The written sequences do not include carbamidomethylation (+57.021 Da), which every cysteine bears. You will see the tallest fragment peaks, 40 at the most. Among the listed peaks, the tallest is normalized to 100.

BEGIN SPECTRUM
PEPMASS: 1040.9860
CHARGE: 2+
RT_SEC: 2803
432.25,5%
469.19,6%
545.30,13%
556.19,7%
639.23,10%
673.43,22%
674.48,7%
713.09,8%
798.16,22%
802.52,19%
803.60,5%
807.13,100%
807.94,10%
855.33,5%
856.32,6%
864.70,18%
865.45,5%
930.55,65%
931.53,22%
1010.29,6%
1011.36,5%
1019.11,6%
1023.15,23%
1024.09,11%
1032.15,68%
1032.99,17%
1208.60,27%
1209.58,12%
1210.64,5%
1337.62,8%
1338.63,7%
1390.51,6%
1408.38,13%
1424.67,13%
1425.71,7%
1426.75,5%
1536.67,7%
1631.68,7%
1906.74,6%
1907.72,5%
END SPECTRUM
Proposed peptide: (pyro)-QIEDSTSEYDKEKLQER
Probability correct: 0.99
Could also be: -
Elemental formula: C87H137N23O36; Calculated monoisotopic mass: 2079.9597 Da; Share of listed intensity explained: 85%; Backbone bonds with an ion: 12 of 16; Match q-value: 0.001; Neutral mass: 2079.957 Da; Order not shown by the fragments: Q1-E3, Y9-D10, Q15-E16
What each peak is:
ion	m/z
y3	432.25
b4	469.19
y4	545.30
b5	556.19
b6-H2O	639.23
y5	673.43
y5 isotope	674.48
y11++	713.09
y13-H2O++	798.16
y6	802.52
y6 isotope	803.60
y13++	807.13
b8-H2O	855.33
b8-NH3	856.32
y14++	864.70
y7	930.55
y7 isotope	931.53
precursor-H2O++	1032.15
y9	1208.60
y9 isotope	1209.58
y10	1337.62
y10 isotope	1338.63
b12-H2O	1390.51
b12	1408.38
y11	1424.67
y11 isotope	1425.71
b13	1536.67
b14-H2O	1631.68
b16	1906.74
b16 isotope	1907.72

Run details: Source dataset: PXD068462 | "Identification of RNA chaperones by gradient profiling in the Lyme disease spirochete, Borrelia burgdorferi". Species sampled: Borreliella burgdorferi. The sample: run type: fraction series; strain: B31-5A4; material: cell lysate; medium: BSK-II medium; extract: glycerol gradient 10-40% fraction; fraction: fraction 7. Cleaved with trypsin. Spectra were acquired by CID fragmentation; the instrument was LTQ Orbitrap Velos. Fragment masses are of low resolution, good to about 0.5 m/z.